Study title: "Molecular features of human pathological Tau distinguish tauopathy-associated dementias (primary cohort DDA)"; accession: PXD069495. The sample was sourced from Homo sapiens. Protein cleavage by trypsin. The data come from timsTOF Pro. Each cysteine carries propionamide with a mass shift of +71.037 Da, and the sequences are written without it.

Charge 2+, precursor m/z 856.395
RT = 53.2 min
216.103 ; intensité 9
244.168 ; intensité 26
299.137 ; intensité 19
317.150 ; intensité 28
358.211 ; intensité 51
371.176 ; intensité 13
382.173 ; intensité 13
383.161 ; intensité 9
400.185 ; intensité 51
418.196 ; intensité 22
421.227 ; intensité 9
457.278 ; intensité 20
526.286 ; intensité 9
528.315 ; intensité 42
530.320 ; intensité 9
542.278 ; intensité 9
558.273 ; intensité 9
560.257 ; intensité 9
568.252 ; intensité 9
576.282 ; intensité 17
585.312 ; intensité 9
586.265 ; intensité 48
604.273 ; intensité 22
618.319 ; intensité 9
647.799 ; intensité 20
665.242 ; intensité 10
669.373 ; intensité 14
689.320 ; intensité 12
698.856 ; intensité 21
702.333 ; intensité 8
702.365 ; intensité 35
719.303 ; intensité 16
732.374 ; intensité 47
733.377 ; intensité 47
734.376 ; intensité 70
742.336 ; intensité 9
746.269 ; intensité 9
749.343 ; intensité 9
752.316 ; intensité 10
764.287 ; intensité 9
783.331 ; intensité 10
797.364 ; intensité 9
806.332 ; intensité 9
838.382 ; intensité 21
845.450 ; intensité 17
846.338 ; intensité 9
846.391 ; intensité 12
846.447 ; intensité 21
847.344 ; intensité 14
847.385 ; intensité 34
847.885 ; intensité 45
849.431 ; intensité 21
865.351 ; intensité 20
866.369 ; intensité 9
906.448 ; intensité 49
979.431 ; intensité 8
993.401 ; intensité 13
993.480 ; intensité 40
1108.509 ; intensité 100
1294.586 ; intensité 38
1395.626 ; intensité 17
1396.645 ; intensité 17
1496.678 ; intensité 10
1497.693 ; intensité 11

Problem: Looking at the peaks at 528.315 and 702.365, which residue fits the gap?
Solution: Gap of 174.050 observed, consistent with residue mass 174.046 for cysteine (C) with propionamide.

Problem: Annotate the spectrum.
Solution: [(244.168, "y2"), (299.137, "b3-H2O"), (317.150, "b3"), (358.211, "y3"), (400.185, "b4-H2O"), (418.196, "b4"), (457.278, "y4"), (528.315, "y5"), (576.282, "a5"), (586.265, "b5-H2O"), (604.273, "b5"), (647.799, "y11(2+)"), (689.320, "y12-H2O(2+)"), (702.365, "y6"), (719.303, "b6"), (806.332, "b7"), (846.338, "b8-NH3"), (847.385, "prec-H2O(2+)"), (847.885, "prec-NH3(2+)"), (849.431, "y7"), (906.448, "y8"), (993.401, "b9-NH3"), (993.480, "y9"), (1108.509, "y10"), (1294.586, "y11"), (1395.626, "y12"), (1496.678, "y13"), (1497.693, "y13 13C")]

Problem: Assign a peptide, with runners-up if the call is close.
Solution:
1. SQTTWDSGFCAVNPK (very high, 99%)

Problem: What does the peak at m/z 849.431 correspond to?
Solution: Ion: y7. m/z: 849.431. Corresponds to the last 7 residues (FCAVNPK), charge 1+.